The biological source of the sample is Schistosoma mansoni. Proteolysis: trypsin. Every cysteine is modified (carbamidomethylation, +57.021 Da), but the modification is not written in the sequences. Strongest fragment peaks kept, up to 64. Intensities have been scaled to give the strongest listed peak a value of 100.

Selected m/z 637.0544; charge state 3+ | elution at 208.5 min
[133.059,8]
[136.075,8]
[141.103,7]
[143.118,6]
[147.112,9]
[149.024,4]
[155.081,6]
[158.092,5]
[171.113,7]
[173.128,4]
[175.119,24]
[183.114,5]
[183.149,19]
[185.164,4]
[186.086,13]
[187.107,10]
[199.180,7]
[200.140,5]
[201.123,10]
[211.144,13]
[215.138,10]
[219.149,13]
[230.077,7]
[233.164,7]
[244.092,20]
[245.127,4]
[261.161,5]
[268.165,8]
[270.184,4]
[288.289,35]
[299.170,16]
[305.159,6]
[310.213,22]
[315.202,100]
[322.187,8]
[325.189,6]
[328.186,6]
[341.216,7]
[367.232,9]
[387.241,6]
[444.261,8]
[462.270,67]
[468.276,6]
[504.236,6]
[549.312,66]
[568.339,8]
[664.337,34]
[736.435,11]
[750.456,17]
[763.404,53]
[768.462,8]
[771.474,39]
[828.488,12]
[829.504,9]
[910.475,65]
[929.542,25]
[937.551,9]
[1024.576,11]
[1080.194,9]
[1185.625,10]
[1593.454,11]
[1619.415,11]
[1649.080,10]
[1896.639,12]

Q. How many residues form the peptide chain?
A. It contains 19 residues.

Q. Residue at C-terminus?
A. Lysine, symbol K.

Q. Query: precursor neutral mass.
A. Take the m/z, subtract 1.00728, multiply what remains by 3, and you get 1908.141 Da.

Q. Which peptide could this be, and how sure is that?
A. VGLGQLISVITGPLVFPAK
Posterior probability: 0.99

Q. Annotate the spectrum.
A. 147.11 is y(1); 200.14 is y(2)-H2O; 201.12 is y(2)-NH3; 268.17 is int. GPL; 270.18 is b(3); 299.17 is int. LGQ; 310.21 is int. PLV; 315.20 is y(3); 367.23 is int. GPLV; 444.26 is y(4)-H2O; 462.27 is y(4); 568.34 is b(6); 750.46 is b(8)-H2O; 768.46 is b(8); 771.47 is y(7); 828.49 is y(8); 929.54 is y(9)
Further peaks fit a co-eluting peptide: DQEGQDVLLFVDNIFR [z=3] - 175.12 is y(1); 244.09 is b(2); 322.19 is y(2); 549.31 is y(4); 664.34 is y(5); 763.40 is y(6); 910.48 is y(7)